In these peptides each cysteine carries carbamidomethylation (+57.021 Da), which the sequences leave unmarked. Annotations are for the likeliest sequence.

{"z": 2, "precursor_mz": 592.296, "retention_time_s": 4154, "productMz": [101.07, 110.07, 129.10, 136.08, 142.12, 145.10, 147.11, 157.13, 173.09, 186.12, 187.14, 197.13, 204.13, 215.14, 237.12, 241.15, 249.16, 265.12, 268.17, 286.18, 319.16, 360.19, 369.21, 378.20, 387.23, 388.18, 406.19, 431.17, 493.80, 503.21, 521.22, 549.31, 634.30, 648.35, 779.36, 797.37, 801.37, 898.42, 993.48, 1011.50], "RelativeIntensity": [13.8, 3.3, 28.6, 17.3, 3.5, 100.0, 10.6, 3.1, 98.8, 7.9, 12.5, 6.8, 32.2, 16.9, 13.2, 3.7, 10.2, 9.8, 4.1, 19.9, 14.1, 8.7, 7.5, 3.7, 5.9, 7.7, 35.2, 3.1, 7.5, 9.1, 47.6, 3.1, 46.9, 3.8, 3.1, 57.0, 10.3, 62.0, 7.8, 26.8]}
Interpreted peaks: 147.11 (y1+ +K) | 204.13 (y2+ +G) | 319.16 (y3+ +D) | 406.19 (y4+ +S) | 521.22 (y5+ +D) | 634.30 (y6+ +I) | 797.37 (y7+ +Y) | 898.42 (y8+ +T) | 1011.50 (y9+ +L) | 173.09 (b2+ +TA) | 286.18 (b3+ +L) | 387.23 (b4+ +T) | 129.10 (y1-H2O+) | 186.12 (y2-H2O+) | 388.18 (y4-H2O+) | 503.21 (y5-H2O+) | 779.36 (y7-H2O+) | 993.48 (y9-H2O+) | 268.17 (b3-H2O+) | 369.21 (b4-H2O+) | 145.10 (a2+) | 187.14 (internal-LT-CO) | 197.13 (internal-LT-H2O) | 215.14 (internal-LT) | 237.12 (internal-TY-CO) | 265.12 (internal-TY) | 360.19 (internal-LTY-H2O) | 378.20 (internal-LTY) | 431.17 (internal-IDSD) | 136.08 (Y immonium)
Possible sequences:
  TALTYIDSDGK	70%
  TAITYIDSDGK	30%
Mass alone cannot separate the I and L versions.
Neutral mass: 1182.577 Da

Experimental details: The peptides result from digestion with trypsin. The peptides were measured on Q Exactive.